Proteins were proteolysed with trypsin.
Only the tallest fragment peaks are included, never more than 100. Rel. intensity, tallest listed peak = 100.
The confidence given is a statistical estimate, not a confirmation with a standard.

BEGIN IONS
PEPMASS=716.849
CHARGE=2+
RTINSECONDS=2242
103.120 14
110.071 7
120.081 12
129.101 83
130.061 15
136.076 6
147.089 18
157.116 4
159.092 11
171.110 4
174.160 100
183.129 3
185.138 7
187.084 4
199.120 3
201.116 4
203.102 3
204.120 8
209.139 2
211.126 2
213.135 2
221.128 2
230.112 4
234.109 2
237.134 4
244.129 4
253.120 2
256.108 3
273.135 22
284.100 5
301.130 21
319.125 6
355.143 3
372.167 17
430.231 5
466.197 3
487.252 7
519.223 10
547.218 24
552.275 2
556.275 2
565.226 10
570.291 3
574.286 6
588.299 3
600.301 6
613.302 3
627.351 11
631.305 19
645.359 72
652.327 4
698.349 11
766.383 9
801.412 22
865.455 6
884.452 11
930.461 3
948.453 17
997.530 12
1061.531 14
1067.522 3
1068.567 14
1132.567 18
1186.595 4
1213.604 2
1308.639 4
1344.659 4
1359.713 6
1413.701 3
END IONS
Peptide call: NWALM(ox)GLGSGPEGK - 99%
Mods: oxidation on M5
Cleavages seen: 8 of 13
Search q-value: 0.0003
Stretches of unproven order: N1-W2, G6-L7, P11-K14
Marked peaks:
129.101,y1-H2O
159.092,imm(W)
273.135,a2
284.100,b2-NH3
301.130,b2
355.143,b3-NH3
372.167,b3
430.231,y4
487.252,y5
556.275,y6-H2O
574.286,y6
631.305,y7
801.412,y9
884.452,y10-CH4SO
948.453,y10
997.530,y11-CH4SO
1061.531,y11
1068.567,y12-CH4SO
1132.567,y12